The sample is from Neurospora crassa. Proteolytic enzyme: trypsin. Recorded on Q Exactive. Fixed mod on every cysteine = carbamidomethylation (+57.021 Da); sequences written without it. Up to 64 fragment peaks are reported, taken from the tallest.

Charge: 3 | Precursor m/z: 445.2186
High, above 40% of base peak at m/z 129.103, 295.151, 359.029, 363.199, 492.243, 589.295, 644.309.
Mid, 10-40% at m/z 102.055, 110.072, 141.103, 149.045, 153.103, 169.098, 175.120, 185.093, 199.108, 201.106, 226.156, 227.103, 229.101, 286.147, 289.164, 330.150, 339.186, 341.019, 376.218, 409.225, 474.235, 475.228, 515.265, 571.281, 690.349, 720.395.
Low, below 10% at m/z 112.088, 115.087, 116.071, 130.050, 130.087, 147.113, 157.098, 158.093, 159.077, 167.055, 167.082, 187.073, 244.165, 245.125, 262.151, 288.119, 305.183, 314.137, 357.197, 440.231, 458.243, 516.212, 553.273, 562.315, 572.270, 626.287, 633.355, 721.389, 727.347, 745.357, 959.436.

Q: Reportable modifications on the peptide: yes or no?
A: No reportable modification.

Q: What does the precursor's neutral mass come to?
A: With 1.00728 as the proton mass, (m/z − 1.00728) × 3 = 1332.634 Da.

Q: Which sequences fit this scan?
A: KPMTGETPETSR [0.99]

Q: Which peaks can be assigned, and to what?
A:
102.055: Imm-E
112.088: Imm-R-NH3
158.093: y1-NH3
159.077: TG internal
175.120: y1
187.073: GE internal
199.108: TP internal
201.106: PM-CO internal
226.156: b2
227.103: PE internal
229.101: PM internal
245.125: y2-NH3
262.151: y2
286.147: y5-H2O 2+
288.119: TGE internal
295.151: y5 2+
330.150: PMT internal
339.186: b3-H2O
357.197: b3
363.199: y3
440.231: b4-H2O
458.243: b4
474.235: y4-H2O
492.243: y4
515.265: b5
516.212: PMTGE internal
571.281: y5-H2O
572.270: y5-NH3
589.295: y5
644.309: b6
690.349: y6
727.347: b7-H2O
745.357: b7
959.436: y9-H2O

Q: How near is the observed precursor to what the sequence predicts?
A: The m/z calculates to 445.2187, so the error is -0.3 ppm.

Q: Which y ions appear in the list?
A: y1, y2, y3, y4, y5 and y6.